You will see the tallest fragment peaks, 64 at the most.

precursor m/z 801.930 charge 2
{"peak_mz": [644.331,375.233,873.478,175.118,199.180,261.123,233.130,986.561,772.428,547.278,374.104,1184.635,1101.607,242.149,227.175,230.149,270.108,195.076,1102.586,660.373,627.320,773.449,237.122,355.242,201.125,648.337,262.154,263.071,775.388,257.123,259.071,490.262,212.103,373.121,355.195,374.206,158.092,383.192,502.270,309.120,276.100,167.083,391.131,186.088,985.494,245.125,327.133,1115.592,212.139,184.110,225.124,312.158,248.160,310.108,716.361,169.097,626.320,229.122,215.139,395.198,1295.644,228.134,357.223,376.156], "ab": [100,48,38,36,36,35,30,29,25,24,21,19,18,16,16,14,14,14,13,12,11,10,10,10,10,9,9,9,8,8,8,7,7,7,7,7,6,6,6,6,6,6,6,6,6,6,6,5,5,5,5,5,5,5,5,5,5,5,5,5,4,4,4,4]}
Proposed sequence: LLQM(ox)DLTKPGDISR
Chance of being right: 99%
Elemental formula: C68H119N19O23S
Calculated mass: 1601.8447 Da
Explained intensity: 61%
Backbone bonds with an ion: 11 of 13
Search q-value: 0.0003
Protein's organism: Homo sapiens
Measured neutral mass: 1601.845 Da
Peak assignments:
mz,ion
158.092,y1-NH3+
175.118,y1+
199.180,a2+
201.125,IS internal
212.139,TK-H2O internal
215.139,LT internal
227.175,b2+
230.149,TK internal
242.149,LQ internal
245.125,y2-NH3+
262.154,y2+
263.071,M(ox)D internal
270.108,PGD internal
276.100,QM(ox) internal
357.223,y3-H2O+
375.233,y3+
376.156,M(ox)DL internal
383.192,PGDI internal
490.262,y4+
502.270,b4+
547.278,y5+
626.320,y6-H2O+
627.320,y6-NH3+
644.331,y6+
772.428,y7+
873.478,y8+
986.561,y9+
1101.607,y10+

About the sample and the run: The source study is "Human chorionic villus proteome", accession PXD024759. Origin (species): Homo sapiens. Sample details: material: chorionic villus. Enzyme: trypsin. The measurements were made on Q Exactive.